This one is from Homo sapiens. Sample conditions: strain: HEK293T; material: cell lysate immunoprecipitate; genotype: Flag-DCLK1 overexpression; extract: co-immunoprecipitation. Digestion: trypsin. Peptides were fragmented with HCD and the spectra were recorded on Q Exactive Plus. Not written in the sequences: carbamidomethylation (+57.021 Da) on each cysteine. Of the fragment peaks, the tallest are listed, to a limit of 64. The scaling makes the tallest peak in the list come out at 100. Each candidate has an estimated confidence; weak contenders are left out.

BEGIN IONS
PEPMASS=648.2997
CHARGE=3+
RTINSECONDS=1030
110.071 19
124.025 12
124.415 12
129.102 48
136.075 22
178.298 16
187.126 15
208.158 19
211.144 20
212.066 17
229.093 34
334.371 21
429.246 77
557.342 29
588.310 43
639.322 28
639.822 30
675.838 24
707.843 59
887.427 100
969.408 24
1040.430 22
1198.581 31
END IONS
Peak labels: 429.246 y4; 557.342 y5 +K; 707.843 y12 2+; 229.093 b2 +NN; 969.408 b8; 129.102 y1-H2O; 212.066 b2-NH3; 110.071 Imm-H; 136.075 Imm-Y
Proposed sequence: NNYHPVEDACWKPGQK - strong
Modifications: only the fixed ones; Formula: C85H123N25O26S; Error: -1.0 ppm; Intensity explained: 46%; Protein: DNA ligase 1 (LIG1, P18858); Residues: 271-286; Precursor neutral mass: 1941.877 Da; Order not fixed by the main ion series: Y3-H4, P5-D8, A9-W11, P13-K16